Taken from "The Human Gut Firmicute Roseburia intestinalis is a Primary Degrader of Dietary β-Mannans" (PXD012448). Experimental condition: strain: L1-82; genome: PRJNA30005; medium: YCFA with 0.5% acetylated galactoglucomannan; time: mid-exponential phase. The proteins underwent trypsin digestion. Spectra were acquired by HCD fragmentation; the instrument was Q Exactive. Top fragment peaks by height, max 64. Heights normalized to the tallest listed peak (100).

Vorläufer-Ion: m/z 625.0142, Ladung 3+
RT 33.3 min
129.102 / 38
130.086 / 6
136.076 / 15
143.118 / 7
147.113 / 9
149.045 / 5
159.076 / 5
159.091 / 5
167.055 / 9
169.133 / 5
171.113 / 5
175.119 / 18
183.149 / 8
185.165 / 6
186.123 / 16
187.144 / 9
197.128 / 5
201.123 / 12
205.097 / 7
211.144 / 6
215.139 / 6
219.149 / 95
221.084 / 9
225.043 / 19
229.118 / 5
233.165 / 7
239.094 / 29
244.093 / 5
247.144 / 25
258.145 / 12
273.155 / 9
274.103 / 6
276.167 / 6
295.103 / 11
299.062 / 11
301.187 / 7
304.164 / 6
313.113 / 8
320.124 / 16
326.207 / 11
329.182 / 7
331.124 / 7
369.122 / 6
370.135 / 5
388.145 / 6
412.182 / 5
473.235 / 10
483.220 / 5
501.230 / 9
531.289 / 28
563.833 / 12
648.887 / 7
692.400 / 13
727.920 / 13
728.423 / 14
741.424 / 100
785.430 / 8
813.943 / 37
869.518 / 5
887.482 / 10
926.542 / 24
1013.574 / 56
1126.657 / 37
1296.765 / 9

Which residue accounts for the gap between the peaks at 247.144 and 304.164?
The match is glycine (G): gap 57.020, residue mass 57.021.

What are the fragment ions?
175.12 is y_1, 276.17 is y_2, 531.29 is y_5, 741.42 is y_7, 869.52 is y_8, 926.54 is y_9, 1013.57 is y_10, 1126.66 is y_11, 563.83 is y_11^2, 1296.77 is y_13, 648.89 is y_13^2, 692.40 is y_14^2, 727.92 is y_15^2, 785.43 is y_16^2, 813.94 is y_17^2, 887.48 is y_18^2, 247.14 is b_2, 304.16 is b_3, 219.15 is a_2, 143.12 is GI-CO internal, 159.08 is AS internal, 171.11 is GI internal, 183.15 is PL-CO internal, 186.12 is GK internal, 201.12 is LS internal, 205.10 is FG internal, 211.14 is PL internal, 244.09 is GDA internal, 258.15 is SGI internal, 273.16 is SGK internal, 274.10 is DAS internal, 320.12 is FGD internal, 329.18 is ASGI internal, 331.12 is GDAS internal, 728.42 is y_15^2 iso1

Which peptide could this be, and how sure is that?
* VFGDASGILSGKPLPSATR, high

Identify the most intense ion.
For m/z 741.424, the assignment is y_7: the last 7 residues (PLPSATR), charge 1+.

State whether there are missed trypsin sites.
No missed sites.

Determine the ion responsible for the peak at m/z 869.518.
The ion y_8 gives the peak at m/z 869.518; it corresponds to the last 8 residues (KPLPSATR), charge 1+.